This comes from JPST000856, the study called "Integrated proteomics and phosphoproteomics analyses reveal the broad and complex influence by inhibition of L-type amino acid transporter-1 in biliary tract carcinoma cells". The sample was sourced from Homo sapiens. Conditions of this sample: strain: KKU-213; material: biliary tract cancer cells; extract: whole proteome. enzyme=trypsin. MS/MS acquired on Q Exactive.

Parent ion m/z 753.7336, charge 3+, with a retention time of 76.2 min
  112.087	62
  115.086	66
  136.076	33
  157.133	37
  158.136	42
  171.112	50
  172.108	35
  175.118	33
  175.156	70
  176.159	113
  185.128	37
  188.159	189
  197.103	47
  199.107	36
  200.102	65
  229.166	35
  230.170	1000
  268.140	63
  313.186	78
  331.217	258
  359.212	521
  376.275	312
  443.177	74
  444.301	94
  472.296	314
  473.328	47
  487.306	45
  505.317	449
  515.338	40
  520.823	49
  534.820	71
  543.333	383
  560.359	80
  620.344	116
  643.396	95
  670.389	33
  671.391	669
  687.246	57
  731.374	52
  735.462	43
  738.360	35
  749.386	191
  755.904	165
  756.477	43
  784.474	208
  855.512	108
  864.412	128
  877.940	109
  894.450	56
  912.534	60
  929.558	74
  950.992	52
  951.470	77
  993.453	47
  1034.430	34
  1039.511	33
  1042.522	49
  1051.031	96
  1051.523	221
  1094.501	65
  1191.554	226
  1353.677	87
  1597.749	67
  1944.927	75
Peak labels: 376.275 is y1 +K(tmt) | 505.317 is y2 +E | 620.344 is y3 +D | 749.386 is y4 +E | 864.412 is y5 +D | 993.453 is y6 +E | 1094.501 is y7 +T | 1191.554 is y8 +P | 738.360 is y11++ +AGR | 894.450 is y14++ +AQI | 950.992 is y15++ +L | 359.212 is b1 +(tmt)-E | 472.296 is b2 +L | 543.333 is b3 +A | 671.391 is b4 +Q | 784.474 is b5 +I | 855.512 is b6 +A | 912.534 is b7 +G | 534.820 is b8++ +R | 755.904 is b12++ | 877.940 is b14++ +ED | 487.306 is y2-H2O | 731.374 is y4-H2O | 331.217 is a1 | 444.301 is a2 | 515.338 is a3 | 643.396 is a4 | 756.477 is a5 | 157.133 is int. LA-CO | 171.112 is int. PT-CO | 172.108 is int. AQ-CO | 185.128 is int. LA | 199.107 is int. PT | 200.102 is int. AQ | 313.186 is int. LAQ | 443.177 is int. PTED | 687.246 is int. PTEDED | 112.087 is R-NH3 immonium | 230.170 is whole tag
Best candidate: (tmt)-ELAQIAGRPTEDEDEK(tmt), 99%
Modified residues: a TMT 6/10/11-plex tag on the N-terminus and a TMT 6/10/11-plex tag on K16
Elemental formula: C90[13C]8H161N23[15N]2O35
Monoisotopic mass: 2258.1796 Da
Error: -0.3 ppm
Bonds covered: 15 of 15
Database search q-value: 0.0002
Source protein: Protein phosphatase 1G (PPM1G, O15355)
Position in protein: 113-128
Protein's organism: Homo sapiens
Precursor neutral mass: 2258.179 Da